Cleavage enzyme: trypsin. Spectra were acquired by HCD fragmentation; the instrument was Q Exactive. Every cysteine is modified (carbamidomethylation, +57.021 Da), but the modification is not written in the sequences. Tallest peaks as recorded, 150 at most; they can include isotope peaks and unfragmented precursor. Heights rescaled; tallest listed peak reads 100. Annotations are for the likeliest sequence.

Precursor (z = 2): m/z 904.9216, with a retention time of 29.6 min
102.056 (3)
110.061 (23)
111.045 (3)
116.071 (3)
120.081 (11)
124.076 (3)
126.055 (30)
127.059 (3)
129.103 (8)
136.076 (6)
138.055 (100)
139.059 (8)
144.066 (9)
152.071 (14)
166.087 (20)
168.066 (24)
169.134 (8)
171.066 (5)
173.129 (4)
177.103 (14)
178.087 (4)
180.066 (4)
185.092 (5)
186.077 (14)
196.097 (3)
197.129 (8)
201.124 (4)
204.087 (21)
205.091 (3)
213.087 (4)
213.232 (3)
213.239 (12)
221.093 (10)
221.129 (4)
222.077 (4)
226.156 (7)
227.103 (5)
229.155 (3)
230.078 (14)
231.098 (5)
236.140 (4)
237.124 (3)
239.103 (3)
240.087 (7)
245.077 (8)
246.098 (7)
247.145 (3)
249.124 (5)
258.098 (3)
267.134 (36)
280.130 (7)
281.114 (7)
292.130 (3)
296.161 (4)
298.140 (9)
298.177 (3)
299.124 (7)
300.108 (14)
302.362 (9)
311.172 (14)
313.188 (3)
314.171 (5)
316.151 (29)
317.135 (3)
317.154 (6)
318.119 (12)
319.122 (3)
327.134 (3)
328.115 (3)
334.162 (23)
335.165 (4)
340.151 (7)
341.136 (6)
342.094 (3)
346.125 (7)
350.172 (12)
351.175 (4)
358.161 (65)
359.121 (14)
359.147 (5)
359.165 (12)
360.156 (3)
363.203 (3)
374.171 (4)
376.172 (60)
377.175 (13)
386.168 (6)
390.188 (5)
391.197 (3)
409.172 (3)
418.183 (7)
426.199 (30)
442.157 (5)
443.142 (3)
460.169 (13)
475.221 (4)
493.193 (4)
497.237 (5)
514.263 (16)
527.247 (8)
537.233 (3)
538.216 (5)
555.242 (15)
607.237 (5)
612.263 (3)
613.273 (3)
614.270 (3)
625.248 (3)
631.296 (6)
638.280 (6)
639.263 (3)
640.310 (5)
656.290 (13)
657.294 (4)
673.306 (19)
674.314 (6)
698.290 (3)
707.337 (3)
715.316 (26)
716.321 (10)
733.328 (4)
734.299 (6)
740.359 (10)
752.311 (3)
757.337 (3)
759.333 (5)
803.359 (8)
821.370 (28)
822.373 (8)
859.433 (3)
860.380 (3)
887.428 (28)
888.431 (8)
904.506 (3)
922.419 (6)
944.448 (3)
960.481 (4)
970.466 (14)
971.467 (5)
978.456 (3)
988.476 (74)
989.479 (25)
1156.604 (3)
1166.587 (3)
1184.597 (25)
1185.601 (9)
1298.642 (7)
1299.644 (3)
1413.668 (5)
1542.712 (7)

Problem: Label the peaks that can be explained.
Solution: 102.056 -> immonium E; 120.081 -> immonium F; 166.087 -> y1; 226.156 -> b2; 249.124 -> y2-H2O; 267.134 -> y2; 296.161 -> b3-NH3; 298.177 -> internal TPV; 311.172 -> internal PVN; 313.188 -> b3; 328.115 -> internal DET-H2O; 346.125 -> internal DET; 359.121 -> internal NDE; 374.171 -> internal PEF; 386.168 -> internal PSSN; 426.199 -> internal PVND; 460.169 -> internal NDET; 475.221 -> internal PEFT; 493.193 -> y4-H2O; 497.237 -> b5-NH3; 514.263 -> b5; 555.242 -> internal PVNDE; 607.237 -> y5-H2O; 612.263 -> internal PSSNPE; 625.248 -> y5; 656.290 -> internal PVNDET; 657.294 -> internal PVNDET 13C; 707.337 -> b13²⁺; 740.359 -> b7; 803.359 -> y7-H2O; 821.370 -> y7; 822.373 -> y7 13C; 859.433 -> a8; 887.428 -> b8; 888.431 -> b8 13C; 922.419 -> y8; 960.481 -> a9; 970.466 -> b9-H2O; 971.467 -> b9-H2O 13C; 988.476 -> b9; 989.479 -> b9 13C; 1156.604 -> a11; 1166.587 -> b11-H2O; 1184.597 -> b11; 1185.601 -> b11 13C; 1298.642 -> b12; 1299.644 -> b12 13C; 1413.668 -> b13; 1542.712 -> b14

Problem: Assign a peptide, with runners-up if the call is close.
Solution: KPSSNPEFTPVNDETF
Est. probability: 99%

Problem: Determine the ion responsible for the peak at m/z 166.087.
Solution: The annotation at m/z 166.087 is y1, which stands for the last residue (F), charge 1+.

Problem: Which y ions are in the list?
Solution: y1, y2, y5, y7 and y8.